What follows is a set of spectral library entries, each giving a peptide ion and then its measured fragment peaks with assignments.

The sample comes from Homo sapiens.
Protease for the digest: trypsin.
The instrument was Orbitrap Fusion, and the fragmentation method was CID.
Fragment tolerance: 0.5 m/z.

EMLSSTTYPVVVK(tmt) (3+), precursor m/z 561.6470
287.68(272) "y3++", 362.22(70), 375.27(62), 376.21(924) "y1",
377.22(82) "y1 M+1", 385.78(708) "y5++", 430.90(59), 443.09(51) "b4-H2O",
448.12(79) "b8-H2O++", 465.36(55), 467.31(216) "y6++", 470.73(55),
475.33(953) "y2", 476.27(127) "y2 M+1", 493.62(61), 505.60(158) "b9++",
506.31(53), 509.41(91), 517.78(84) "y7++", 523.51(77),
528.39(86), 530.27(76) "b5-H2O", 532.37(131), 541.06(125),
543.60(68), 545.13(67), 546.30(186) "b10-H2O++", 549.76(415),
550.50(88), 552.76(181), 553.61(66), 555.52(745),
568.20(51) "y8++", 573.77(83), 574.37(570) "y3", 575.27(83) "y3 M+1",
576.43(85), 577.69(65), 581.92(100), 587.09(103),
590.23(93), 591.04(126), 595.85(199) "b11-H2O++", 601.45(63),
604.68(989) "b11++", 605.39(330), 612.22(112) "y9++", 617.09(52),
645.43(156) "b12-H2O++", 654.33(1000) "b12++", 655.26(327), 667.30(99),
673.35(66) "y4", 711.94(97) "y11++", 751.37(104), 770.52(141) "y5",
877.34(113), 895.29(127), 913.37(214) "b8", 914.27(103) "b8 M+1",
1109.46(209) "b10", 1190.55(60) "b11-H2O", 1208.54(101) "b11", 1209.62(61) "b11 M+1"
Reliability: confident

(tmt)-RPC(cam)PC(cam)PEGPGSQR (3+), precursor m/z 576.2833
175.17(63) "y1", 227.15(56), 230.08(53), 257.99(54),
276.72(124), 322.34(85) "b3++", 344.21(78), 370.49(91),
386.27(72) "b1", 405.34(280) "y8-H2O++", 414.45(95) "y8++", 436.90(476),
437.79(93), 447.10(89) "y4", 450.84(524) "b5++", 454.27(55),
483.24(62) "b2", 495.52(64), 535.21(59), 544.37(256) "y5",
545.21(125) "y5 M+1", 546.28(189), 549.96(266), 552.39(56),
559.23(176), 560.54(165), 561.52(89), 562.61(110),
563.71(513) "b7++", 564.33(1000), 565.18(69), 566.50(125),
567.48(75), 570.69(590), 583.93(96), 590.75(102),
592.07(160), 592.71(284) "b8++", 601.22(745) "y6", 602.24(401),
626.32(419) "b3-NH3", 627.28(213) "b3-NH3 M+1", 669.59(340) "b10++", 699.29(91),
704.14(203), 712.62(137), 713.27(245) "b11++ or y7-NH3", 721.73(73),
730.26(83) "y7", 731.16(56), 763.39(151), 768.30(186),
777.18(519) "b12++", 777.98(110), 785.10(90), 785.99(430),
787.03(520), 809.38(55) "y8-H2O", 827.32(561) "y8", 828.34(504),
883.30(124) "b5-NH3", 884.28(79) "b5-NH3 M+1", 1084.41(65) "y10", 1085.49(94)
Reliability: confident

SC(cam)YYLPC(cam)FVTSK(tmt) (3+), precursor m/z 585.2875
248.02(49) "b2", 263.12(48), 282.67(60) "y3++", 323.36(23),
332.22(23) "y4++", 376.24(256) "y1", 377.17(47) "y1 M+1", 385.18(131),
405.41(24), 463.29(264) "y2", 464.17(27) "y2 M+1", 476.08(46),
489.39(25), 500.72(79), 504.10(70), 516.32(24),
520.00(27), 525.48(48), 528.33(28), 534.34(1000) "y7++",
546.18(96) "b8++ or a4", 546.83(28), 548.38(97), 553.77(77),
555.90(28), 563.55(48), 564.34(603) "y3", 565.35(60) "y3 M+1",
567.33(51), 573.31(378), 574.14(107), 576.39(62),
579.25(138) "parent-H2O+++", 590.99(63) "y8++", 595.82(482) "b9++", 605.25(104),
632.32(22), 637.19(43), 645.67(31), 646.35(309) "b10++",
659.25(71) "a5", 663.39(78) "y4", 669.19(63), 671.73(23),
672.55(70) "y9++", 674.26(25), 680.89(174) "b11-H2O++", 686.22(28),
687.23(718) "b5", 688.32(170) "b5 M+1", 689.62(172) "b11++", 690.34(64),
697.45(41), 738.86(31), 744.89(39), 746.77(41),
747.74(58), 753.98(94) "y10++", 795.46(150), 944.38(28) "b7",
1091.30(95) "b8", 1092.29(44) "b8 M+1", 1190.35(53), 1191.37(22)
Reliability: confident